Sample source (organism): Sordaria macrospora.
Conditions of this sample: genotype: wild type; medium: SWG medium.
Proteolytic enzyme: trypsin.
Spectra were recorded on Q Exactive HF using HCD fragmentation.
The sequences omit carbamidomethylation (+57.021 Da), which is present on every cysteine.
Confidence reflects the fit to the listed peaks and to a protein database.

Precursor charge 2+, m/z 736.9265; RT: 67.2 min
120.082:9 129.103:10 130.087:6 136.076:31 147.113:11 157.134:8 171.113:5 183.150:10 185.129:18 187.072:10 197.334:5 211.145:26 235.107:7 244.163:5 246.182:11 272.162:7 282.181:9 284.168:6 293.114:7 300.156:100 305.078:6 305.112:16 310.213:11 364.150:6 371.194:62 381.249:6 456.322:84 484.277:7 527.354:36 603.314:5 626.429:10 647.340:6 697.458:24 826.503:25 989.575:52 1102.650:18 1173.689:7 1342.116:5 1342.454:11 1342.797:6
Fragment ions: b3 at 300.156 | y4 at 456.322 | b4 at 371.194 | y9 at 989.575 | y5 at 527.354 | imm. Y at 136.076 | int(PL) at 211.145 | y8 at 826.503 | y7 at 697.458 | y10 at 1102.650 | int(IA) at 185.129 | y2 at 246.182 | y1 at 147.113 | int(PLV) at 310.213 | int(PL-28) at 183.150 | y1-18 at 129.103 | b2 at 187.072 | y6 at 626.429 | int(APL) at 282.181 | int(IA-28) at 157.134 | int(YE) at 293.114 | a3 at 272.162 | y11 at 1173.689 | b5 at 484.277 | b6 at 647.340 | int(VAPL) at 381.249 | int(YEA) at 364.150 | y1-17 at 130.087 | int(AV) at 171.113
Leading candidate: ADIAIYEAVAPLVK
Confidence in the match: 0.99
PTMs: none
Molecular formula: C69H113N15O20
Monoisotopic mass: 1471.8286 Da
Precursor mass error: +6.7 ppm
Matched intensity: 89%
Protein: tRNA-binding domain-containing protein (SMACR_01042, A0A8S8ZTN3)
Protein's organism: Sordaria macrospora
Neutral mass: 1471.838 Da